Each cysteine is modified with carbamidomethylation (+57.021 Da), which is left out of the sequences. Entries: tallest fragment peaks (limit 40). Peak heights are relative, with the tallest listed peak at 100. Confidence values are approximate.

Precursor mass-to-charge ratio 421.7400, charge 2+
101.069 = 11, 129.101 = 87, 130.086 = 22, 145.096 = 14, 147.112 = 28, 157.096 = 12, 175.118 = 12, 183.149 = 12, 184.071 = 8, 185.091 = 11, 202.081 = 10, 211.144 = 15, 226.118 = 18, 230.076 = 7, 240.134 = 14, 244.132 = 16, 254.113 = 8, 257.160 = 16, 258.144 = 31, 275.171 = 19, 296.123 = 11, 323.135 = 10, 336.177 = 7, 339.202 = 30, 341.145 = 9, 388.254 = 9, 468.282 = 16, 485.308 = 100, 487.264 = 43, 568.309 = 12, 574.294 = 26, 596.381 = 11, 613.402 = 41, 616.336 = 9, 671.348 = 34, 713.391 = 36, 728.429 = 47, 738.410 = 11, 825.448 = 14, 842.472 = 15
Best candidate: NDKPLQK, high
Chemical formula: C36H63N11O12 | Matched intensity: 62% | Bonds covered: 6 of 6 | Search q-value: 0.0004 | From protein: Uncharacterized protein (g.27274, A0A1B6FCZ9) | Position in protein: 34-40 | Precursor neutral mass: 841.465 Da
Interpreted peaks: y1 (147.112) | y2 (275.171) | y3 (388.254) | y4 (485.308) | y5 (613.402) | y6 (728.429) | b2 (230.076) | b5 (568.309) | y1-H2O (129.101) | y1-NH3 (130.086) | y2-H2O (257.160) | y2-NH3 (258.144) | y4-NH3 (468.282) | y5-NH3 (596.381) | b3-NH3 (341.145) | a2 (202.081) | p (842.472) | internal-PL-CO (183.149) | internal-PL (211.144) | internal-PLQ (339.202)

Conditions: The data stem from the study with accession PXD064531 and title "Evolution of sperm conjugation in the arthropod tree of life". The sample: organism: Cuerna striata; material: spermatostyles (pooled from several males); extract: SDS-PAGE gel slice, in-gel tryptic digest; fraction: gel slice 3. For digestion, trypsin was used. Instrument | Orbitrap Fusion Lumos.